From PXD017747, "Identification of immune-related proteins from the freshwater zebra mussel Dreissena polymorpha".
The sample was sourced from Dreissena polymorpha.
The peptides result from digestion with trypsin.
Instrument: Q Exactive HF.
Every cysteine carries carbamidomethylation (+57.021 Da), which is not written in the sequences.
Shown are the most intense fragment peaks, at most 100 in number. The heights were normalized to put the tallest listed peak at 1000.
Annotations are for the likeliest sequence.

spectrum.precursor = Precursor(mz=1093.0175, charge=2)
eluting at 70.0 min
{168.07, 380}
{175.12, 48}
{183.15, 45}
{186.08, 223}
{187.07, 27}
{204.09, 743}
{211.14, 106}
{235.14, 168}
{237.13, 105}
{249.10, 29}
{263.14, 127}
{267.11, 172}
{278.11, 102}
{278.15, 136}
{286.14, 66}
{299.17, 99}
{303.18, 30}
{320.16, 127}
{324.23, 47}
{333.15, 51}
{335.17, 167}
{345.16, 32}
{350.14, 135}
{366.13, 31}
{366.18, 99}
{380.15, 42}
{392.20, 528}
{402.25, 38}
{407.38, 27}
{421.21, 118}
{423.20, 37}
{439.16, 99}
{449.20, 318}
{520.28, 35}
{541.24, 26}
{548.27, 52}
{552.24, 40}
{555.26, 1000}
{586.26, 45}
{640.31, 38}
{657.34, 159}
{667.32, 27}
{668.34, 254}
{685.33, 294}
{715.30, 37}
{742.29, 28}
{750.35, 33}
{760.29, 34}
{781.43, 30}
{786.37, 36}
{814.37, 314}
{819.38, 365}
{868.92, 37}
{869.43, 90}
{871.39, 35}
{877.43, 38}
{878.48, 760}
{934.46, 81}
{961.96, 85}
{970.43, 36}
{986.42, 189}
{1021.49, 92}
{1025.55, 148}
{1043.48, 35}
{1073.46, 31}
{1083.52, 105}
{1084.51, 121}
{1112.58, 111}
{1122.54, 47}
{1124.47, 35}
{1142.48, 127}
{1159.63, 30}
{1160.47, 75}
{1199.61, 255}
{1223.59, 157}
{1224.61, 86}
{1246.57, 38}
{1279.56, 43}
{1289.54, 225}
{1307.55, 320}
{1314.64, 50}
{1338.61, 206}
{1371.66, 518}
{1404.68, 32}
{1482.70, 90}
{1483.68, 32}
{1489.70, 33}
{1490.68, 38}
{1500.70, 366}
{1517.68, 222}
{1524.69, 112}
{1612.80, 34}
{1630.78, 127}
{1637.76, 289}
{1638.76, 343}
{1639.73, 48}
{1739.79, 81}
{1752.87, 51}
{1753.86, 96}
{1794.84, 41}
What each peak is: y5+ = 555.26, y8+ = 878.48, y4+ = 392.20, y13+ = 1371.66, y14+ = 1500.70, y15++ = 819.38, y15+ isotope = 1638.76, b12+ = 1307.55, b4+ = 449.20, b7+ = 814.37, b6+ = 685.33, y15+ = 1637.76, y11+ = 1199.61, y6+ = 668.34, b12-H2O+ = 1289.54, b14+ = 1517.68, b9+ = 986.42, int HE = 267.11, a2+ = 235.14, y3+ = 335.17, a6+ = 657.34, y9+ = 1025.55, y2+ = 278.15, int YGE = 350.14, b15+ = 1630.78, b2+ = 263.14, b11-H2O+ = 1142.48, b3+ = 320.16, parent-NH3++ = 1084.51, a4+ = 421.21, y10+ = 1112.58, int PL = 211.14, int VH = 237.13, int YGG = 278.11, int HEGD = 439.16, int EVH = 366.18, y14-H2O+ = 1482.70, y18++ = 961.96, b11+ = 1160.47, int GEV = 286.14, b5+ = 548.27, y12+ = 1314.64, int PLI = 324.23, int PL-CO = 183.15, a12+ = 1279.56, int GEVH = 423.20, y16++ = 868.92, b8+ = 871.39, y19++ = 1043.48, a14+ = 1489.70, b14-H2O++ = 750.35, y14-NH3+ = 1483.68, b10+ = 1073.46, y7+ = 781.43, int HE-H2O = 249.10, b6-H2O+ = 667.32, int GE = 187.07
Best match: VYGEVHEGDSSFPLIYGGMK
P(correct): 0.99
Mods: none; Formula: C99H145N23O31S; Mass error: +0.3 ppm; Share of listed intensity explained: 73%; Cleavages seen: 18 of 19; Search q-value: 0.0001